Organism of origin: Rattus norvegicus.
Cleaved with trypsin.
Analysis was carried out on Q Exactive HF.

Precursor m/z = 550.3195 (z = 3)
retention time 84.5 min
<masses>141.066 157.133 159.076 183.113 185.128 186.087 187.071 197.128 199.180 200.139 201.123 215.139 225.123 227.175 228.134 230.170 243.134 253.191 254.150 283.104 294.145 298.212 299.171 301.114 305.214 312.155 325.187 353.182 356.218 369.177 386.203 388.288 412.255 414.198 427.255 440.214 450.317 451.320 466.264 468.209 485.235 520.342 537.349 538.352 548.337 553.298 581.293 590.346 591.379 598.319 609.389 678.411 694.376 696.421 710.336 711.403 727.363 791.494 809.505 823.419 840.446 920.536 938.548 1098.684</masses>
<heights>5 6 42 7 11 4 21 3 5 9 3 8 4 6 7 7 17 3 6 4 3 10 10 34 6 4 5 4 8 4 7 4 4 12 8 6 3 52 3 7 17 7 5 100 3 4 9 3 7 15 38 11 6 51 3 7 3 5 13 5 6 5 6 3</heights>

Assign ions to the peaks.
y1 +K(tmtpro) (451.32); y2 +S (538.35); y3 +A (609.39); y4 +S (696.42); y5 +L (809.51); y6 +E (938.55); b2 +DA (187.07); b3 +N (301.11); b4 +I (414.20); b5 +A (485.24); b6 +L (598.32); b7 +L (711.40); b8 +E (840.45); y2-H2O (520.34); y3-H2O (591.38); y4-H2O (678.41); y5-H2O (791.49); y6-H2O (920.54); b3-H2O (283.10); b5-NH3 (468.21); b6-NH3 (581.29); b7-NH3 (694.38); b8-NH3 (823.42); a2 (159.08); a4 (386.20); internal-IA-CO (157.13); internal-LS-H2O (183.11); internal-IA (185.13); internal-AN (186.09); internal-LL-CO (199.18); internal-NI-CO (200.14); internal-LS (201.12); internal-LE-CO (215.14); internal-LE-H2O (225.12); internal-LL (227.18); internal-NI (228.13); internal-LE (243.13); internal-IAL (298.21); internal-ANI (299.17); internal-LLE (356.22); internal-NIAL (412.26); internal-ALLE (427.26); whole tag (305.21)

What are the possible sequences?
  DANIALLELSASK(tmtpro) (0.99)

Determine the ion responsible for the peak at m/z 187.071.
m/z 187.071 is assigned as b2, that is, the first 2 residues (DA), charge 1+.